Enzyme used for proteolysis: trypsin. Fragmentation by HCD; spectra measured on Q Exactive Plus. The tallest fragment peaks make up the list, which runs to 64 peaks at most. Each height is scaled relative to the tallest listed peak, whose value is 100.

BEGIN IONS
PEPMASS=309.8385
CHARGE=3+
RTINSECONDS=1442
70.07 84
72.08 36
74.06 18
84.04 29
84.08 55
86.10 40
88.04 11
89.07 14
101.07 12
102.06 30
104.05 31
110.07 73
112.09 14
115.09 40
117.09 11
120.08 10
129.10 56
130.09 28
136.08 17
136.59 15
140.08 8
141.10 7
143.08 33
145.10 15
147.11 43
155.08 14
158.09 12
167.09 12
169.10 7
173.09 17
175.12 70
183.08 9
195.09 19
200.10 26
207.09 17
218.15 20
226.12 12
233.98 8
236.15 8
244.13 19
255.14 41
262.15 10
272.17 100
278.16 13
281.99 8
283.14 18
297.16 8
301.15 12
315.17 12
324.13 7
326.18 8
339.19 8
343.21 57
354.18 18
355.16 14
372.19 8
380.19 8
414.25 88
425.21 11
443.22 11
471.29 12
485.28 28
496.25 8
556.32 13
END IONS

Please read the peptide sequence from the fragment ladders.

Precursor neutral mass is 926.494 Da (m/z 309.8385, charge state 3+).

y series, C-terminal end first, starting from the mass of water plus a proton (19.018):
y1 175.12: +156.10 = R
y2 272.17: +97.05 = P
y3 343.21: +71.04 = A
y4 414.25: +71.04 = A
y5 485.28: +71.03 = A
y6 556.32: +71.04 = A
From the last y ion to the intact peptide (MH+): 371.18 = a gap that this step does not resolve

b series, read from the N-terminus, starting from a proton (1.007):
b2 200.10: +199.09 = a mass that would fit A + Q
b3 301.15: +101.05 = T
b4 372.19: +71.04 = A
b5 443.22: +71.03 = A

Result: [199.09]TAAAAAPR, incomplete where a mass is shown.

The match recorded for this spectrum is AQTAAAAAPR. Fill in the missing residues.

Gap 199.09 -> AQ (199.096)
Total: 926.493 Da calculated, 926.494 Da from the precursor.

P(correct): 99%
Fragment matches:
  70.07 imm P
  74.06 imm T
  84.04 imm Q-NH3
  101.07 imm Q
  112.09 imm R-NH3
  115.09 AA-CO internal
  136.59 y2++
  141.10 AP-CO internal
  143.08 AA internal
  145.10 TA-CO internal
  155.08 TA-H2O internal
  158.09 y1-NH3
  169.10 AP internal
  173.09 TA internal
  175.12 y1
  183.08 b2-NH3
  200.10 b2
  226.12 TAA-H2O internal
  244.13 TAA internal
  255.14 y2-NH3
  272.17 y2
  283.14 b3-H2O
  301.15 b3
  315.17 TAAA internal
  326.18 y3-NH3
  343.21 y3
  354.18 b4-H2O
  355.16 b4-NH3
  372.19 b4
  414.25 y4
  425.21 b5-H2O
  443.22 b5
  485.28 y5
  496.25 b6-H2O
  556.32 y6